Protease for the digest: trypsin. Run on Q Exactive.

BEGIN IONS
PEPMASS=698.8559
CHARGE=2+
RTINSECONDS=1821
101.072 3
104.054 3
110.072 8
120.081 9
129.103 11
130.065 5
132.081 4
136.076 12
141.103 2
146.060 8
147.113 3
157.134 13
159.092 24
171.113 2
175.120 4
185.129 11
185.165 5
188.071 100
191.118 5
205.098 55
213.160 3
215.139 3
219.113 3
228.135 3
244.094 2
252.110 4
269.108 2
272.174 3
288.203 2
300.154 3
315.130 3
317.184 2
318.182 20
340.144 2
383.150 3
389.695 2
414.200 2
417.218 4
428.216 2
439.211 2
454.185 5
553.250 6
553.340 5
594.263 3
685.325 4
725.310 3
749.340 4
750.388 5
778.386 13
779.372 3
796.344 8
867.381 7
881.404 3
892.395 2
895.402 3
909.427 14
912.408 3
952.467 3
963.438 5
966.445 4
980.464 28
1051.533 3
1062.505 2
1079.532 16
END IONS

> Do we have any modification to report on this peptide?
No, there is none to report.

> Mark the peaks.
y1 = 205.098, y2 = 318.182, b2 = 185.129, b3 = 300.154, b4 = 428.216, b7 = 778.386, b7++ = 389.695, b8 = 909.427, b9 = 980.464, b10 = 1079.532, y8-NH3 = 952.467, b8-NH3 = 892.395, b9-NH3 = 963.438, b10-NH3 = 1062.505, a2 = 157.134, a7 = 750.388, a10 = 1051.533, internal AV = 171.113, internal VL-CO = 185.165, internal VL = 213.160, internal QV = 228.135, internal DQ = 244.094, internal NH = 252.110, internal HM = 269.108, internal ADQ = 315.130, internal HMA = 340.144, internal NHM = 383.150, internal ADQV = 414.200, internal HMAV = 439.211, internal NHMA = 454.185, immonium Q = 101.072, immonium M = 104.054, immonium H = 110.072, immonium W = 159.092

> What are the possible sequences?
IADQVNHMAVLW - 99%

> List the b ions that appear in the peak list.
b2, b3, b4, b7, b8, b9 and b10.

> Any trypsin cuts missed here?
No missed sites.